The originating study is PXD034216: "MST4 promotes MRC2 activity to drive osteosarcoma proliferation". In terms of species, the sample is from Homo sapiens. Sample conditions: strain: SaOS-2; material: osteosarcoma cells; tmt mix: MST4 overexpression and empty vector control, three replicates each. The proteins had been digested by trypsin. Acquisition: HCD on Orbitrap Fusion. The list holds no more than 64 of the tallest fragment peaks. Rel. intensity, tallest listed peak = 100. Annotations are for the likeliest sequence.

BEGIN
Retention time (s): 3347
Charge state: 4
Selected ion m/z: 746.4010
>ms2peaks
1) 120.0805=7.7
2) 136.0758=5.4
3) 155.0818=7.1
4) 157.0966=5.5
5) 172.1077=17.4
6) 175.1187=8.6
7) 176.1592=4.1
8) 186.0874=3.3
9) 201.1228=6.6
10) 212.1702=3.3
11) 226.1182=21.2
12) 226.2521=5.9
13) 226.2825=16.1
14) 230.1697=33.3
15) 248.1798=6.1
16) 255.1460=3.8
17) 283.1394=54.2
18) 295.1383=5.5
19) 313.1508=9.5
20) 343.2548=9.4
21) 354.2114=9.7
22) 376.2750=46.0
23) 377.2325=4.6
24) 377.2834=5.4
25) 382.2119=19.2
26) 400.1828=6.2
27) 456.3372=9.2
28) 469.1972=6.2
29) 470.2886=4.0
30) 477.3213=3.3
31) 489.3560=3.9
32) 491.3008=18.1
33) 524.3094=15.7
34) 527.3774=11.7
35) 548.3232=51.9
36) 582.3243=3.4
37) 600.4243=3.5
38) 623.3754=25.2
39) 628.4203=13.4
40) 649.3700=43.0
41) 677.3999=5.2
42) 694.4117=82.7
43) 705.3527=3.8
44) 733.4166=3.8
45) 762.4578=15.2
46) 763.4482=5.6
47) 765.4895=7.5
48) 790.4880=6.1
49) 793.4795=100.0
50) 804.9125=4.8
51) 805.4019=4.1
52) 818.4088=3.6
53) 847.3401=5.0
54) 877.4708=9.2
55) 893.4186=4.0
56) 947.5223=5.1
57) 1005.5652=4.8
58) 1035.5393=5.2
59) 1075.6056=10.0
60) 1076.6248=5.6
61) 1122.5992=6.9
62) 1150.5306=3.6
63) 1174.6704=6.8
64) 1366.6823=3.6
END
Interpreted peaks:
376.28  y1 +K(+229.16)
491.30  y2 +D
548.32  y3 +G
649.37  y4 +T
762.46  y5 +L
877.47  y6 +D
1035.54  y8 +GT
1122.60  y9 +S
804.91  y14++
377.23  b1 +(+229.16)-F
524.31  b2 +F
623.38  b3 +V
694.41  b4 +A
793.48  b5 +V
1075.61  b8 +PGQ
1174.67  b9 +V
765.49  a5
155.08  internal-PG
186.09  internal-GQ
201.12  internal-IS
226.12  internal-PQ
283.14  internal-PGQ
295.14  internal-SPQ-H2O
313.15  internal-SPQ
400.18  internal-SPQS
582.32  internal-PGQVIS
120.08  imm(F)
230.17  whole tag
Candidate: (+229.16)-FFVAVPGQVISPQSSSSGTDLTGDK(+229.16)
Reliability: almost certain
Modified residues: a TMT 6/10/11-plex tag on the N-terminus and a TMT 6/10/11-plex tag on K25
Molecular formula: C127[13C]8H214N30[15N]2O43
Calculated mass: 2981.5752 Da
Precursor mass error: -0.1 ppm
Intensity explained: 72%
Source protein: C-Jun-amino-terminal kinase-interacting protein 4 (SPAG9, O60271)
Organism: Homo sapiens
Residues the ladder does not order: P6-Q8, I10-S11, P12-S16, G18-T19